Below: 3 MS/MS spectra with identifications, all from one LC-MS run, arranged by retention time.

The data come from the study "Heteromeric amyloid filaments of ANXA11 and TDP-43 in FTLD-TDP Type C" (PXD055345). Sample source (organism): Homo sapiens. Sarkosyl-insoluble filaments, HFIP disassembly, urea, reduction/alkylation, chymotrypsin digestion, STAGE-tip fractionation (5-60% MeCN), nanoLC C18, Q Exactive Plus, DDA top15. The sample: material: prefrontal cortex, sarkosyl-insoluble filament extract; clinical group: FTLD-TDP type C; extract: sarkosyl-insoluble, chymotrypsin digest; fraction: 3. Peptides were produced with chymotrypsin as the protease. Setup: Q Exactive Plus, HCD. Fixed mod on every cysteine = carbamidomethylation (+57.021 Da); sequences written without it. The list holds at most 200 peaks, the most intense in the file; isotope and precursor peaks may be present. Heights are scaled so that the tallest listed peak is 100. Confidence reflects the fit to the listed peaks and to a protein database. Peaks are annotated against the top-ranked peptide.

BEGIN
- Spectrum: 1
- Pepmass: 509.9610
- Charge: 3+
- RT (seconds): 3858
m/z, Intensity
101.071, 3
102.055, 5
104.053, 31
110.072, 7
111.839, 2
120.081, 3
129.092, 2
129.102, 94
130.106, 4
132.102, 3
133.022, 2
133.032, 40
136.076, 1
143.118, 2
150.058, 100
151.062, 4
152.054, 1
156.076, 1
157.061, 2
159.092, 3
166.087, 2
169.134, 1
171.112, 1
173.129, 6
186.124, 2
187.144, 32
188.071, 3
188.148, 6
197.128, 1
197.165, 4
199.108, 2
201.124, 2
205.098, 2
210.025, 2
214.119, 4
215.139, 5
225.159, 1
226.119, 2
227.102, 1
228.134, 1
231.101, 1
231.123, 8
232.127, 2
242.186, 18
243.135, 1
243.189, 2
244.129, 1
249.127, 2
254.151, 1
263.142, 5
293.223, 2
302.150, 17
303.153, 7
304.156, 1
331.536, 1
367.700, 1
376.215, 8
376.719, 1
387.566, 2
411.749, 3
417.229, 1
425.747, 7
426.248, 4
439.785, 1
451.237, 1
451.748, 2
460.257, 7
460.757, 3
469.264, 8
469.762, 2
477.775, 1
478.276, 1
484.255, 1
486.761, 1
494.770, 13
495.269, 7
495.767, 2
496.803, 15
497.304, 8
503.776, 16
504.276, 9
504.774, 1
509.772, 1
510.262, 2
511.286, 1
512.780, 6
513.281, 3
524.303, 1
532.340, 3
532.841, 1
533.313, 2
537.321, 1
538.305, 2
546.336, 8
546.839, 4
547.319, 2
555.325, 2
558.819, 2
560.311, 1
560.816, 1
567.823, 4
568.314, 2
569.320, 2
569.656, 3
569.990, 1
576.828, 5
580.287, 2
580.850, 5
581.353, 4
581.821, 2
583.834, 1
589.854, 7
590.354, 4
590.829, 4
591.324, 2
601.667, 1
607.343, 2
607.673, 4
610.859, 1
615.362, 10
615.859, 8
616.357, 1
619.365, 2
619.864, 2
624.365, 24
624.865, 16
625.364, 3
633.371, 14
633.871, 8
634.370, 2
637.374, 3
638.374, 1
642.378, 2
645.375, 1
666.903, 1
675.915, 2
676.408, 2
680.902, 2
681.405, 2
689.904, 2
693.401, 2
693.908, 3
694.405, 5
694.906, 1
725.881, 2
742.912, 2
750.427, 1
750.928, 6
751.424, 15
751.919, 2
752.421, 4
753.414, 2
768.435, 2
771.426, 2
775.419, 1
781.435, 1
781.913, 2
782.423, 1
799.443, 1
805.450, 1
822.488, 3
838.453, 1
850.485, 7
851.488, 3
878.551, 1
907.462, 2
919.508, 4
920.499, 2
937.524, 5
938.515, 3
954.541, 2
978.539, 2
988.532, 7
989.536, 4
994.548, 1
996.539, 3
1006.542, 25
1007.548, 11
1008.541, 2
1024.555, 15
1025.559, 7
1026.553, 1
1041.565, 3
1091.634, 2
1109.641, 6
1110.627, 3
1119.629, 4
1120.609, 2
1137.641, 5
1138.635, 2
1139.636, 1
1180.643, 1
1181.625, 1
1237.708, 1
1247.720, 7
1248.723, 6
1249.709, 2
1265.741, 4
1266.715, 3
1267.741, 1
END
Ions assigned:
150.058	y1
104.053	Imm-M
624.365	b12-H2O++
242.186	b2
624.865	b12-H2O++ isotope
496.803	b9++
633.371	b12++
497.304	b9++ isotope
633.871	b12++ isotope
546.336	b10++
589.854	b11++
1247.720	b12-H2O
1248.723	b12-H2O isotope
263.142	y2
580.850	b11-H2O++
151.062	y1 isotope
581.353	b11-H2O++ isotope
546.839	b10++ isotope
590.354	b11++ isotope
1265.741	b12
625.364	b12-H2O++ 2nd isotope
637.374	int PQGRVV
101.071	Imm-Q
680.902	b13-H2O++
634.370	b12++ 2nd isotope
243.189	b2 isotope
681.405	b13-H2O++ isotope
225.159	b2-NH3
439.785	b8++
638.374	int PQGRVV isotope
254.151	b5-NH3++
878.551	b8
Assignment: IKPQGRVVNVSSIM
P(correct): 90%
Modified residues: none | Calculated monoisotopic mass: 1526.8603 Da | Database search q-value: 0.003 | Species: Homo sapiens | Order not shown by the fragments: I1-K2, P3-V8

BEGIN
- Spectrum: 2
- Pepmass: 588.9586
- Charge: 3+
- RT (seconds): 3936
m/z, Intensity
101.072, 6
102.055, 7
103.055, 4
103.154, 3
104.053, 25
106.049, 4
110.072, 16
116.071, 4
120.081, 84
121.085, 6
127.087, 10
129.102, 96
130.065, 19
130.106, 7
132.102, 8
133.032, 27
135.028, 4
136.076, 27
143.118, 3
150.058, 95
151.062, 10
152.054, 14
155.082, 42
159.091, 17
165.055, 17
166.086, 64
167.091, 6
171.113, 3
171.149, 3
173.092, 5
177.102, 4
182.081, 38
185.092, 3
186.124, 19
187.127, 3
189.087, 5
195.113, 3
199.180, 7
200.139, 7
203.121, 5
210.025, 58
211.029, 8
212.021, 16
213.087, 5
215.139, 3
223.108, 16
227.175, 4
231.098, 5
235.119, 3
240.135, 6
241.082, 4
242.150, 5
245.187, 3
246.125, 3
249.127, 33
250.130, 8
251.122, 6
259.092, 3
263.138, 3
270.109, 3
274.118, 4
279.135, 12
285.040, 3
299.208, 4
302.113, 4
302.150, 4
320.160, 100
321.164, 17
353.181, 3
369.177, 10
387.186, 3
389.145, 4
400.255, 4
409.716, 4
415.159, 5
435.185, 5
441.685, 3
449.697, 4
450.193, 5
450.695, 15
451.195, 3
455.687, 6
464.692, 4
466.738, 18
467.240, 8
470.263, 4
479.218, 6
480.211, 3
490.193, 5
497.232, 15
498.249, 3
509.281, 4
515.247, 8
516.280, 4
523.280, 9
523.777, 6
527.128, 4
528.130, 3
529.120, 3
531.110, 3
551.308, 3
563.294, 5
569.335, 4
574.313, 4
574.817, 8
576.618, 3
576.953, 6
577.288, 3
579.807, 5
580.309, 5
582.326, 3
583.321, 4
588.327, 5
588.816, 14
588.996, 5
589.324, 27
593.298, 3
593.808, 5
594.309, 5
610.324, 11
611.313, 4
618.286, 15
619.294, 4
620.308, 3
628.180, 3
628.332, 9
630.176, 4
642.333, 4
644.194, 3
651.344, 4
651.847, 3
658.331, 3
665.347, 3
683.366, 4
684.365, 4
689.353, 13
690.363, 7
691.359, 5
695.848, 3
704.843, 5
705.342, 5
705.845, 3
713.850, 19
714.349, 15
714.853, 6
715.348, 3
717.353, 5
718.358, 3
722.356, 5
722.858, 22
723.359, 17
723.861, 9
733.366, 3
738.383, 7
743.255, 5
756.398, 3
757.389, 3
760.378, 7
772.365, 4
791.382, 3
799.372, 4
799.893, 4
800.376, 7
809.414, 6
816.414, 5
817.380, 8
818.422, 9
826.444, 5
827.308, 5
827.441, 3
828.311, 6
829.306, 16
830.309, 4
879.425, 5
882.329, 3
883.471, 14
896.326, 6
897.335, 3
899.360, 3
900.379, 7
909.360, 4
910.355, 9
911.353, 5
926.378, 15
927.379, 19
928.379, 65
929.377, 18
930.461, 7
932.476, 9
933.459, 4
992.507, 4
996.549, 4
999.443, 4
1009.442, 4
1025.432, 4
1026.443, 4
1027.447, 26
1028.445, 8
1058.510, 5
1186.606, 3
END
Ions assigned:
320.160	y3
120.081	Imm-F
166.086	y1
722.858	b12++
713.850	b12-H2O++
723.359	b12++ isotope
159.091	Imm-W
321.164	y3 isotope
223.108	y2
714.349	b12-H2O++ isotope
497.232	b4-H2O
610.324	b5-H2O
369.177	b3-H2O
628.332	b5
723.861	b12++ 2nd isotope
515.247	b4
102.055	a1
738.383	b6-H2O
714.853	b12-H2O++ 2nd isotope
101.072	Imm-Q
121.085	Imm-F isotope
167.091	y1 isotope
809.414	b7-H2O
231.098	a2
435.185	y4
490.193	int TSWD
563.294	b10-H2O++
302.150	y3-H2O
241.082	b2-H2O
389.145	int SWD
799.893	b14++
270.109	int DPG
185.092	b3-H2O++
715.348	b12-H2O++ 3rd isotope
259.092	b2
665.347	b11++
387.186	b3
791.382	b14-NH3++
Assignment: EEKQIQAKTSWDPGF at M+1
P(correct): 99%
Modified residues: none | Calculated monoisotopic mass: 1762.8526 Da | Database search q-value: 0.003 | Species: Homo sapiens | Order not shown by the fragments: Q6-W11

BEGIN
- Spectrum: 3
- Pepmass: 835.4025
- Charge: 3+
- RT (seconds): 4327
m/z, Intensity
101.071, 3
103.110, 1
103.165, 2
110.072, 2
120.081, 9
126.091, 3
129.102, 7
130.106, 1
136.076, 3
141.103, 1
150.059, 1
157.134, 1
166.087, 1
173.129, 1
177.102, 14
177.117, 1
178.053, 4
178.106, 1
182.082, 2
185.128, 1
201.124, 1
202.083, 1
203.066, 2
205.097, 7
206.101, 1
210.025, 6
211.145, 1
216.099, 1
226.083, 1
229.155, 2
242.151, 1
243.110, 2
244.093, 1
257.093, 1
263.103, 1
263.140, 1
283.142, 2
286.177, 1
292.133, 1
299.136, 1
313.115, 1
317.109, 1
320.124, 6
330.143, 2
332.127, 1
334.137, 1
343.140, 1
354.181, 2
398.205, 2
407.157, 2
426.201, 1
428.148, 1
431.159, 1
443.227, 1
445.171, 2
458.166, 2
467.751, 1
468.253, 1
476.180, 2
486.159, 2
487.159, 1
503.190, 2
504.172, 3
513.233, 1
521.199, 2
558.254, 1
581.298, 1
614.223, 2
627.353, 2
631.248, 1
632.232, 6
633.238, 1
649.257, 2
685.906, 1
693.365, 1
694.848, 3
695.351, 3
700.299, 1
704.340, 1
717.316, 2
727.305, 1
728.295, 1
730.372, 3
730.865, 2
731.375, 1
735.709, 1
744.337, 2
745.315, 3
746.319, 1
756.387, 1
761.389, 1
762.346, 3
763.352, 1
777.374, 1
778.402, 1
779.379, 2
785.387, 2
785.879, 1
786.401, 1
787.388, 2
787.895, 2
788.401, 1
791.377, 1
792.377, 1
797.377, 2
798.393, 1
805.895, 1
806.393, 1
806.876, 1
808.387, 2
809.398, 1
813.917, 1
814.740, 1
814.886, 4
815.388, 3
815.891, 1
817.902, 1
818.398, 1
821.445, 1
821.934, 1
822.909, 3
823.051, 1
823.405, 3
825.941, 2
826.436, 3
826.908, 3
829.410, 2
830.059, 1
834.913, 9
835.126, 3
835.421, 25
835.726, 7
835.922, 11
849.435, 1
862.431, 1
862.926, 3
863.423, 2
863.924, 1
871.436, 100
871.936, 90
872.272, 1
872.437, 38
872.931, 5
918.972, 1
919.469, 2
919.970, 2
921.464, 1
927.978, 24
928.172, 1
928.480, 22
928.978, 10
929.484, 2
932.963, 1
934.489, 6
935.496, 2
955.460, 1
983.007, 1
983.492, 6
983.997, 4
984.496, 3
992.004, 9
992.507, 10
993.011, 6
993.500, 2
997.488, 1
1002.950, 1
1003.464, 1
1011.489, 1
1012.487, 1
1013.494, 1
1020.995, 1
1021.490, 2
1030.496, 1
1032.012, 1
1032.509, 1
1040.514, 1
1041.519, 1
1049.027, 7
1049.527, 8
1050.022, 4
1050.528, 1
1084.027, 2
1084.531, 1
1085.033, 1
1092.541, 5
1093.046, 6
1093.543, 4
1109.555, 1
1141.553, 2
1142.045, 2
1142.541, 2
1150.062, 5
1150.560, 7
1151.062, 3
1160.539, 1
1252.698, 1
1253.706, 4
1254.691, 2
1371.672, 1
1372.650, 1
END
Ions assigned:
871.436	y16++
871.936	y16++ isotope
872.437	y16++ 2nd isotope
927.978	y17++
928.480	y17++ isotope
177.102	a2
992.507	y18++ isotope
928.978	y17++ 2nd isotope
992.004	y18++
120.081	Imm-F
1049.527	y19++ isotope
205.097	b2
1049.027	y19++
1150.560	y21++ isotope
1093.046	y20++ isotope
993.011	y18++ 2nd isotope
632.232	b6-NH3
320.124	b3
934.489	y8
983.492	y18-NH3++
1092.541	y20++
872.931	y16++ 3rd isotope
1150.062	y21++
983.997	y18-NH3++ isotope
1050.022	y19++ 2nd isotope
1093.543	y20++ 2nd isotope
762.346	b7
984.496	y18-NH3++ 2nd isotope
862.926	y16-NH3++
730.372	y13++
504.172	b5-NH3
101.071	Imm-Q
822.909	y15++
695.351	y12++ isotope
823.405	y15++ isotope
694.848	y12++
745.315	b7-NH3
1151.062	y21++ 2nd isotope
929.484	y17++ 3rd isotope
203.066	int DS
787.388	y14++
649.257	b6
243.110	int NQ
863.423	y16-NH3++ isotope
407.157	b4
935.496	y8 isotope
521.199	b5
1141.553	y21-NH3++
744.337	b7-H2O
919.469	y17-NH3++
445.171	int DSNQ
1084.027	y20-NH3++
330.143	int SNQ
787.895	y14++ isotope
283.142	int PAN
1142.541	y21-NH3++ 2nd isotope
1142.045	y21-NH3++ isotope
919.970	y17-NH3++ isotope
503.190	b5-H2O
633.238	b6-NH3 isotope
202.083	int SN
763.352	b7 isotope
467.751	y8++
1084.531	y20-NH3++ isotope
1040.514	y19-NH3++
263.103	int FD
1160.539	y10-H2O
862.431	y16-H2O++
1011.489	b19-H2O++
863.924	y16-NH3++ 2nd isotope
242.151	int QL
1371.672	y12-NH3
813.917	y15-H2O++
918.972	y17-H2O++
178.106	a2 isotope
443.227	int SNQL
1085.033	y20-NH3++ 2nd isotope
292.133	y2
468.253	y8++ isotope
1050.528	y19++ 3rd isotope
788.401	y14++ 2nd isotope
932.963	b17-NH3++
746.319	b7-NH3 isotope
983.007	y18-H2O++
211.145	int LP
317.109	int DSN
631.248	b6-H2O
206.101	b2 isotope
Assignment: GFDSNQLPANAPIEDRRSAATCL at M+1
P(correct): 99%
Modified residues: only the fixed ones | Calculated monoisotopic mass: 2502.1921 Da | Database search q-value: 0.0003 | Species: Homo sapiens | Order not shown by the fragments: G1-F2, P12-D15, R16-T21, C22-L23